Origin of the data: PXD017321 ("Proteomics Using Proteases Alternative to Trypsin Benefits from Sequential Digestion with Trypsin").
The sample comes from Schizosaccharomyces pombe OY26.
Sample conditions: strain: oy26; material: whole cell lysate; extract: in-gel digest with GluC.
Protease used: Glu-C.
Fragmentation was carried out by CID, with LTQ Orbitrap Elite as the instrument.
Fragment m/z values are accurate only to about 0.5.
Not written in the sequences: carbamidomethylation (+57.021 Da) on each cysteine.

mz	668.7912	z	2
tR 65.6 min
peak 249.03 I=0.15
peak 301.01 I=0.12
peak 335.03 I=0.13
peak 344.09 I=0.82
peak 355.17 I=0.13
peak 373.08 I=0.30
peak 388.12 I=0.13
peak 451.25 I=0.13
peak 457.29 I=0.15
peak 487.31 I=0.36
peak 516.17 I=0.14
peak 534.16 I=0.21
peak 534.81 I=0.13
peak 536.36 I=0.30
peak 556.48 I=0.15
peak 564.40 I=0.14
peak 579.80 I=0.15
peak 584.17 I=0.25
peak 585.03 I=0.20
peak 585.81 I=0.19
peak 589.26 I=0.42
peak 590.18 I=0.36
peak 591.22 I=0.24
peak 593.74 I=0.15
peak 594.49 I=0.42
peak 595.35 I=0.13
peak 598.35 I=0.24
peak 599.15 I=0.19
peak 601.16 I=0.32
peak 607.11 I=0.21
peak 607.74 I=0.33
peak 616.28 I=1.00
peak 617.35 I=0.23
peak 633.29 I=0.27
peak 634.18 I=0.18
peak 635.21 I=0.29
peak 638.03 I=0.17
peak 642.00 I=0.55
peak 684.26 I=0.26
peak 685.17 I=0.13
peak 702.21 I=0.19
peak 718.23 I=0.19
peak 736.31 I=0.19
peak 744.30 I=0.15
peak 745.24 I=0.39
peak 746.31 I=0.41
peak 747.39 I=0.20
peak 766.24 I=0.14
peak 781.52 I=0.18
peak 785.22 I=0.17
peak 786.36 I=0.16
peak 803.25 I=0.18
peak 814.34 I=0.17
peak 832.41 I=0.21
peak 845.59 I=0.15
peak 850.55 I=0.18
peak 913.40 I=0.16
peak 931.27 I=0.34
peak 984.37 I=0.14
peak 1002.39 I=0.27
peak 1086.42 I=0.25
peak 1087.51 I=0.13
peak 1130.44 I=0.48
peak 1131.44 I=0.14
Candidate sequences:
1. GAGDWNTTGAAQTS - confident, 99%
Modified residues: none; Theoretical neutral mass: 1335.5691 Da; Error: -1.0 ppm; Bond coverage: 8 of 13; Protein match: Small ribosomal subunit protein uS2A (rps001, Q9Y7L8); Species: Schizosaccharomyces pombe; Specificity: one end was not made by the enzyme; Order not fixed by the main ion series: G1-D4, G9-A10, T13-S14
Ions assigned: 301.01 -> b4, 335.03 -> y3, 388.12 -> y4-H2O, 487.31 -> b5, 516.17 -> y6-H2O, 534.16 -> y6, 584.17 -> b6-NH3, 601.16 -> b6, 635.21 -> y7, 684.26 -> b7-H2O, 702.21 -> b7, 736.31 -> y8, 785.22 -> b8-H2O, 803.25 -> b8, 913.40 -> b10-H2O, 931.27 -> b10, 984.37 -> b11-H2O, 1002.39 -> b11, 1130.44 -> b12, 1131.44 -> b12 isotope